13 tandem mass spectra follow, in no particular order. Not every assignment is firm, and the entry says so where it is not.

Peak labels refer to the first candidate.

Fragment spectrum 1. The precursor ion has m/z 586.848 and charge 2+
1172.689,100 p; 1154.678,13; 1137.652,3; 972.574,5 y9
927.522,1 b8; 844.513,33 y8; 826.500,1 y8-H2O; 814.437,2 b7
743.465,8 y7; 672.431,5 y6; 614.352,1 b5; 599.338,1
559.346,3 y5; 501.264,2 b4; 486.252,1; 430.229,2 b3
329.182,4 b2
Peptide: K[Lactyl]QTALAELVK (confidence 90%)
Organism: Mus musculus

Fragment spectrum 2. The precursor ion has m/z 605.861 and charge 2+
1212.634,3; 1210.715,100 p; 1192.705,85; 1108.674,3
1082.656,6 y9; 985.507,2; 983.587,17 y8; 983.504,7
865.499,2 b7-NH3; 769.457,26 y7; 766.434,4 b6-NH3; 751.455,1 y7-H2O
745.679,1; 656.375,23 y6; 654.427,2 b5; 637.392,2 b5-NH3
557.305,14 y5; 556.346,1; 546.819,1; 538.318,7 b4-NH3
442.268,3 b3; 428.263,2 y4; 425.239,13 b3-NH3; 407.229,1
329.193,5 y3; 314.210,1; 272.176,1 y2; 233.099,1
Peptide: QVK[hydroxyisobutyryl]IVEVGPR (confidence 90%)
Organism: Mus musculus

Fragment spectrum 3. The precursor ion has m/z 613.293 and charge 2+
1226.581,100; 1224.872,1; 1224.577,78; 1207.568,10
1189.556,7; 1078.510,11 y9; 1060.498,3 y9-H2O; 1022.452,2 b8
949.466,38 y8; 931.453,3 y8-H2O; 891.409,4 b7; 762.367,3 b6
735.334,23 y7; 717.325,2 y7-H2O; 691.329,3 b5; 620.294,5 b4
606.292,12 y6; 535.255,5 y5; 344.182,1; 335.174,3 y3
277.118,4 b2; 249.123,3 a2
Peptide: FEK[hydroxyisobutyryl]EAAEMGK (confidence 90%)

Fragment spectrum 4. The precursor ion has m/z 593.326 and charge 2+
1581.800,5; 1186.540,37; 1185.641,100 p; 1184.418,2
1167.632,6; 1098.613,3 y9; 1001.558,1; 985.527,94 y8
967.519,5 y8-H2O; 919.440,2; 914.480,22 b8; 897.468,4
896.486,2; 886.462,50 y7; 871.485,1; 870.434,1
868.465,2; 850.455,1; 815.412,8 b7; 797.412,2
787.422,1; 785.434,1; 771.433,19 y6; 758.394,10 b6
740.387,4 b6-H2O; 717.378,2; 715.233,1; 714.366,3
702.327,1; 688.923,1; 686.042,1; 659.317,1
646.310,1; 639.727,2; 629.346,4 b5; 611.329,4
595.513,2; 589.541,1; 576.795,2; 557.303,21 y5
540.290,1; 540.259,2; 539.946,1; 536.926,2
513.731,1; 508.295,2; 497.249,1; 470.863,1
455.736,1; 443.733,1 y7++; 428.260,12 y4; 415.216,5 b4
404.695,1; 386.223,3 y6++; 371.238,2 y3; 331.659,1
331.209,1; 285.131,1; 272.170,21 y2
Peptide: SIVDK[hydroxyisobutyryl]EGVPR (confidence 90%)
Organism: Mus musculus

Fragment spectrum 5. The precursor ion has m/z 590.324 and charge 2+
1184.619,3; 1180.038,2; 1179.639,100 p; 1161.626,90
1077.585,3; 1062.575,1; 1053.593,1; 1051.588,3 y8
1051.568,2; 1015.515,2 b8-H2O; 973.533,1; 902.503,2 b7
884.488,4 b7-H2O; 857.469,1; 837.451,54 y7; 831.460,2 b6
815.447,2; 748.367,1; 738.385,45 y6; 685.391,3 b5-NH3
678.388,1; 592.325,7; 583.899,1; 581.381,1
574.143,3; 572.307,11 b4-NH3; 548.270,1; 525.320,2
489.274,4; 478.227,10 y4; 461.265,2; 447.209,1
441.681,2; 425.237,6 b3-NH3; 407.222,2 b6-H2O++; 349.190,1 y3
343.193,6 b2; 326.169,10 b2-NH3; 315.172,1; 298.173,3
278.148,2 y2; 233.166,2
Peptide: QK[hydroxyisobutyryl]VFLEAMK (confidence 90%)
Organism: Mus musculus

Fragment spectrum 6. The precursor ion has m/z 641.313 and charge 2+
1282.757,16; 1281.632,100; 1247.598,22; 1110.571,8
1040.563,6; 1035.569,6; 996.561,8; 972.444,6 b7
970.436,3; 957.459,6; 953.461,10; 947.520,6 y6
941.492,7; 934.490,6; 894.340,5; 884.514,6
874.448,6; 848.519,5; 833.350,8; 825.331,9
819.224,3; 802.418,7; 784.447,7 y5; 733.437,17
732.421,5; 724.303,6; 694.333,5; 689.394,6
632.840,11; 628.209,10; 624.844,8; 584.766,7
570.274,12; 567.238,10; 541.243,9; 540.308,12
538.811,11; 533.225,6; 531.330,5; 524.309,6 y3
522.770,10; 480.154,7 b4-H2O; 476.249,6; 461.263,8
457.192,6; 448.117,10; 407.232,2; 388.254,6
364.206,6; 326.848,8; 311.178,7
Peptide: C[Carbamidomethyl]SSYFLK[hydroxyisobutyryl]YK (confidence 35%)

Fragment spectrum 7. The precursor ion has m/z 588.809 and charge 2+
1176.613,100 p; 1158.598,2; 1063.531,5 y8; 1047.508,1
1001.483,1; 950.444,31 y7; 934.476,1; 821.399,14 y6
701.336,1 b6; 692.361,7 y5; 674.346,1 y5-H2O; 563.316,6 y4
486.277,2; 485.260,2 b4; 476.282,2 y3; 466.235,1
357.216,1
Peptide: LLEEESSK[hydroxyisobutyryl]R (confidence 90%)
Organism: Mus musculus

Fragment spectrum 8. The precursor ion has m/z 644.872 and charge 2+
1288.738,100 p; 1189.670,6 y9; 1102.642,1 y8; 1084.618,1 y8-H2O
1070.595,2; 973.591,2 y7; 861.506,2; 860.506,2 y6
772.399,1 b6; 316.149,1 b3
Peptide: VSELK[hydroxyisobutyryl]EELKK (confidence 25%) or VSELKEELK[hydroxyisobutyryl]K (confidence 10%)
Positional isomers that this scan does not fully resolve.

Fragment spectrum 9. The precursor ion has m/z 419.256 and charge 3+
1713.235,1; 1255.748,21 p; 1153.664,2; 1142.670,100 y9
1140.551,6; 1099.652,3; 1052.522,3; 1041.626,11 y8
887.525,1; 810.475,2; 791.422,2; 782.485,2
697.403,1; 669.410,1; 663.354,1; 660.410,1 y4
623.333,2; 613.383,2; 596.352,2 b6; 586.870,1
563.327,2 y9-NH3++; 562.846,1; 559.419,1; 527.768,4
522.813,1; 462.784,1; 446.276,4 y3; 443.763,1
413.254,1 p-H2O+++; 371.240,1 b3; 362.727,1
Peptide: ITRPGAK[hydroxyisobutyryl]LWK (confidence 90%)
Organism: Mus musculus

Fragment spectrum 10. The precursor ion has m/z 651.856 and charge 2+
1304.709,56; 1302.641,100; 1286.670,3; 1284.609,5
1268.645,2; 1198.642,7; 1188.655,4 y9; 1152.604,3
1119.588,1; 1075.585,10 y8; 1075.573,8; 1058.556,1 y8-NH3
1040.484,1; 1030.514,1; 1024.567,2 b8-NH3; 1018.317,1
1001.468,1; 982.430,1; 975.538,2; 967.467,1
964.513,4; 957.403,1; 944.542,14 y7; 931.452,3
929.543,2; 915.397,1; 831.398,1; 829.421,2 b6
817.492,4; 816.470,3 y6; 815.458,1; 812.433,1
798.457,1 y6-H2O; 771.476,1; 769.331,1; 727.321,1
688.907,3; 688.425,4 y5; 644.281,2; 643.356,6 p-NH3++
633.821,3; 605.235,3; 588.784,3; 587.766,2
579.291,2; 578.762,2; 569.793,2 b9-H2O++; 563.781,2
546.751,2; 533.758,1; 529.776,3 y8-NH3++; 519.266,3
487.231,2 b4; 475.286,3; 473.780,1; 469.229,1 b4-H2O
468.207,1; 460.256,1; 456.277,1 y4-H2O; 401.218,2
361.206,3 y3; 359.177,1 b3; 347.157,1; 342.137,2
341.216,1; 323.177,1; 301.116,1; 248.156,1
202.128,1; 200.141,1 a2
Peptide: NLMQQK[hydroxyisobutyryl]LVDK (confidence 90%)

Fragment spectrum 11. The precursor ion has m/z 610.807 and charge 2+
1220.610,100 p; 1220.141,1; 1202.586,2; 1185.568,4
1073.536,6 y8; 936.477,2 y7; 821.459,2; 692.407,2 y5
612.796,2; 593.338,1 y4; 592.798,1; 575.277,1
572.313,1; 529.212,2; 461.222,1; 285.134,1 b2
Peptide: FHDEVGK[hydroxyisobutyryl]FR (confidence 35%)

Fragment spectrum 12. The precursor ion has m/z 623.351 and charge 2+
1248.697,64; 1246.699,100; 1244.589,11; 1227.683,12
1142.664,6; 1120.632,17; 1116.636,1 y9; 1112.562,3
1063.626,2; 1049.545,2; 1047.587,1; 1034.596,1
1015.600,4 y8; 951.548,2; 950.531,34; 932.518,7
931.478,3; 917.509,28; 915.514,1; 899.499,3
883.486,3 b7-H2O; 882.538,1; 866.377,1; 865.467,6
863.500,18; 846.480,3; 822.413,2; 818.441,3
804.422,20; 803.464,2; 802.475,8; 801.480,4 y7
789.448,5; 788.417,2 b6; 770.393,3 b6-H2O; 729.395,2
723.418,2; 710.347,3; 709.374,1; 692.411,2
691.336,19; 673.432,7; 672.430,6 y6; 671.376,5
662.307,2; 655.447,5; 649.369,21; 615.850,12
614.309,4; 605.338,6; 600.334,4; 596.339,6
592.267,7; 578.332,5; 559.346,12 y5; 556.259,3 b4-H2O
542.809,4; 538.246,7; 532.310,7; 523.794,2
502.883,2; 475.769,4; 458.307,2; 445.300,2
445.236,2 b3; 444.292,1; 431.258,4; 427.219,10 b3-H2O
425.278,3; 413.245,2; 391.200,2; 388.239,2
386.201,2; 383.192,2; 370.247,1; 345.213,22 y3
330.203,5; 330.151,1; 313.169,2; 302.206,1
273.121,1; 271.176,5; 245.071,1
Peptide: ETK[hydroxyisobutyryl]ELTIPTK (confidence 40%)

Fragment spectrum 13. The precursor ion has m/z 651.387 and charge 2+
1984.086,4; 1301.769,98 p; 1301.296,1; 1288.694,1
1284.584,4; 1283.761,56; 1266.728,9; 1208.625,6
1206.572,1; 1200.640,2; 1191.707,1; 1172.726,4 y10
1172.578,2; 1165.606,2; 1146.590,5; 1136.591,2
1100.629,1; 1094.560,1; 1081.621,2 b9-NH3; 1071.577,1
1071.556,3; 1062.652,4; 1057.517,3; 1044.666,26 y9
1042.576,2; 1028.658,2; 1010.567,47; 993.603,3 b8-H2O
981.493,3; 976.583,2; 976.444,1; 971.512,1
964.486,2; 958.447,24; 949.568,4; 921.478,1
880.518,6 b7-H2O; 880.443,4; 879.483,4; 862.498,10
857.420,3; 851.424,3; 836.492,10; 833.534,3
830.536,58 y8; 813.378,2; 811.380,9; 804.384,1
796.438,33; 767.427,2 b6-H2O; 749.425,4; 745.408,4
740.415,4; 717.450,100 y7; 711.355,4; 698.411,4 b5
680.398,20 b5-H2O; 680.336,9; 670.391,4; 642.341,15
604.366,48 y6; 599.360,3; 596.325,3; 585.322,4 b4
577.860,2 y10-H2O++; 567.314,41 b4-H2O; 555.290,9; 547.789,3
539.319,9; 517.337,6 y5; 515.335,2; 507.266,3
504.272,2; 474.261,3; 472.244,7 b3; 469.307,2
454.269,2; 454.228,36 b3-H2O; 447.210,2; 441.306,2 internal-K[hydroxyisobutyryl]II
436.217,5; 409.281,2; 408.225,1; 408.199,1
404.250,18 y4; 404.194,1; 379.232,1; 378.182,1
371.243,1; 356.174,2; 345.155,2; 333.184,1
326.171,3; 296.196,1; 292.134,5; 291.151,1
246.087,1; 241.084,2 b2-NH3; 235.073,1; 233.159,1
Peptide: EQK[hydroxyisobutyryl]IISLLSGK (confidence 90%)
Organism: Mus musculus

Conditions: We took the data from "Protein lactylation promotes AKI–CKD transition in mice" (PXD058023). Taxonomy: Mus musculus. Digestion was done with trypsin. Acquisition was done on timsTOF Pro. Processing: isotope clusters collapsed and converted to charge 1; other peaks left as measured.